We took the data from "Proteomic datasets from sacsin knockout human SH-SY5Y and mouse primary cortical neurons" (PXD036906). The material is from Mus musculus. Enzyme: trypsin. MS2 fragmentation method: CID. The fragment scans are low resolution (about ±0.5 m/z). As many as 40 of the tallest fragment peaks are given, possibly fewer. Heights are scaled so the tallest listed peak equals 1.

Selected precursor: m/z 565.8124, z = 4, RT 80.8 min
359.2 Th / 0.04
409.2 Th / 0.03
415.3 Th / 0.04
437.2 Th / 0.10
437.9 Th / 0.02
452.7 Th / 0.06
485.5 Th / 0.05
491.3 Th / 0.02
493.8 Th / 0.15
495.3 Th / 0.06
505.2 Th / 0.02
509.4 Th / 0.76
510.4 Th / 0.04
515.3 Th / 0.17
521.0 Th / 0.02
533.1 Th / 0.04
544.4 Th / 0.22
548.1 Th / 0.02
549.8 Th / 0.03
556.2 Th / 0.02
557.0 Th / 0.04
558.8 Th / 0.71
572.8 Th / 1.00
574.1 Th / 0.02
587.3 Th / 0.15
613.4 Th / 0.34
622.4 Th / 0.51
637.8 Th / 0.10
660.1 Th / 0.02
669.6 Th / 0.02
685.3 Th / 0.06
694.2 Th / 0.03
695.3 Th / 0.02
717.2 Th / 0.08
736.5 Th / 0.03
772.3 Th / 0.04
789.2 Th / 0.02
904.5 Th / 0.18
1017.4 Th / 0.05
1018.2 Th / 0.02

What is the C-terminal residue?
Lysine [K].

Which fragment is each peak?
505.2: y2+ +EK[TMT6plex], 717.2: y4+ +PD, 437.2: y5++ +R, 493.8: y6++ +L, 544.4: y7++ +T, 572.8: y8++ +G, 622.4: y9++ +V, 415.3: y9+++, 736.5: y11++ +DI, 789.2: b5+, 904.5: b6+ +D, 1017.4: b7+ +I, 509.4: b7++, 558.8: b8++ +V, 587.3: b9++ +G, 637.8: b10++ +T, 694.2: b11++ +L, 613.4: y9-H2O++, 549.8: b8-H2O++, 685.3: b11-H2O++, 1018.2: b7+ isotope

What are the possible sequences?
[TMT6plex]-MLDAEDIVGTLRPDEK[TMT6plex]
Probability: 99%

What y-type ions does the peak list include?
y2, y4, y5, y6, y7, y8, y9 and y11.

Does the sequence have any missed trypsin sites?
None present.